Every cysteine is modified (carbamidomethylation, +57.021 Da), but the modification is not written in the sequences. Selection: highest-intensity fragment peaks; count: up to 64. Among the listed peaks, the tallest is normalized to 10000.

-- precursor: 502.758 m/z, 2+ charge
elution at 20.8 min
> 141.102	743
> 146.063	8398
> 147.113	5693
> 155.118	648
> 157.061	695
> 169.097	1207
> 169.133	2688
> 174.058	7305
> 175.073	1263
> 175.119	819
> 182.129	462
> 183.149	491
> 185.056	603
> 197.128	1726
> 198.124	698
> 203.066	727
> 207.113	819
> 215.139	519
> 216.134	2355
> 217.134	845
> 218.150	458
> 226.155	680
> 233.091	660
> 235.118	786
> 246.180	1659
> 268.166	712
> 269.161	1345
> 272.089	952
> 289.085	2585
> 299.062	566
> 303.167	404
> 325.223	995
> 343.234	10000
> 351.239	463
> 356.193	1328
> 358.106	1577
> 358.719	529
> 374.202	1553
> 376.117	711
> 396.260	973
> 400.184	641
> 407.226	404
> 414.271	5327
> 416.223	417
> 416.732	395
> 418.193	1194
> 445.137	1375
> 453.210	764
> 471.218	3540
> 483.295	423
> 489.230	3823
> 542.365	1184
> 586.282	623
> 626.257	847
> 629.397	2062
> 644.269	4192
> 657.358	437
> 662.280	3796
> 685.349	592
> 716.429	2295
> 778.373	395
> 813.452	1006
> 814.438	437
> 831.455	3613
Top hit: (ac)-MDSSKAPVK
Confidence: firm
Runners-up: none
PTMs: acetylation on the N-terminus; Theoretical neutral mass: 1003.5008 Da; Cleavages seen: 8 of 8; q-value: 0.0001; Protein: 40S ribosomal protein S28 (MMYC01_201880, A0A175WBA6); Organism: Madurella mycetomatis; Residues the ladder does not order: none
Fragment annotation: 147.113 y1+; 246.180 y2+; 343.234 y3+; 414.271 y4+; 542.365 y5+; 629.397 y6+; 716.429 y7+; 358.719 y7++; 831.455 y8+; 174.058 b1+; 289.085 b2+; 376.117 b3+; 662.280 b6+; 325.223 y3-H2O+; 396.260 y4-H2O+; 813.452 y8-H2O+; 407.226 y8-H2O++; 358.106 b3-H2O+; 445.137 b4-H2O+; 644.269 b6-H2O+; 146.063 a1+; 141.102 internal AP-CO; 157.061 internal SS-H2O; 169.097 internal AP; 169.133 internal PV-CO; 175.073 internal SS; 185.056 internal DS-H2O; 197.128 internal PV; 198.124 internal SK-H2O; 203.066 internal DS; 216.134 internal SK; 268.166 internal APV; 303.167 internal SSK; 374.202 internal SSKA; 418.193 internal DSSK

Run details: The sample comes from Madurella mycetomatis. Conditions of this sample: strain: MM55; material: mycelia; treatment: iron limitation; time: 7 days; medium: iron-deplete yeast nitrogen base with glucose and glutamine, pH 6.5; extract: SDS lysate, FASP tryptic digest. Proteins were digested with trypsin. Measured on Q Exactive (HCD).